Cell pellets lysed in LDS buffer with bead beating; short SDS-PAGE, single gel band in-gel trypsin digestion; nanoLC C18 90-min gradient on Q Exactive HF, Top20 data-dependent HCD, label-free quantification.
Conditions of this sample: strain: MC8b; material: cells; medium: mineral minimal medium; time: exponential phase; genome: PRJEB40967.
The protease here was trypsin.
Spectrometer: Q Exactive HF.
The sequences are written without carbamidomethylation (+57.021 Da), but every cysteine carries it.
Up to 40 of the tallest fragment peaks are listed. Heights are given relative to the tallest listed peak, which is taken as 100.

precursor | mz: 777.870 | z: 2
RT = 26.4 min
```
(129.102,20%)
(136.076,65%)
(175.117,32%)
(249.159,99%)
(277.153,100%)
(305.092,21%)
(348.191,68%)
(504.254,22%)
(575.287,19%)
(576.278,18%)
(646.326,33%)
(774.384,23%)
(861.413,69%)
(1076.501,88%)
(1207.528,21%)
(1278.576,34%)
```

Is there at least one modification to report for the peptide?
Negative.

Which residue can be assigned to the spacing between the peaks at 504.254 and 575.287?
Gap of 71.033 observed, consistent with residue mass 71.037 for alanine (A).

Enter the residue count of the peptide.
It contains 14 residues.

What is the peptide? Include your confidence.
LYAMSQSQAAQSNR [high]

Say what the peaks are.
b2 277.153, a2 249.159, y10 1076.501, y8 861.413, b3 348.191, imm. Y 136.076, y12 1278.576, y6 646.326, y1 175.117, y7 774.384, y4 504.254, y11 1207.528, y5 575.287

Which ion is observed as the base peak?
m/z 277.153 is assigned as b2, that is, the first 2 residues (LY), charge 1+.

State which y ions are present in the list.
y1, y4, y5, y6, y7, y8, y10, y11 and y12.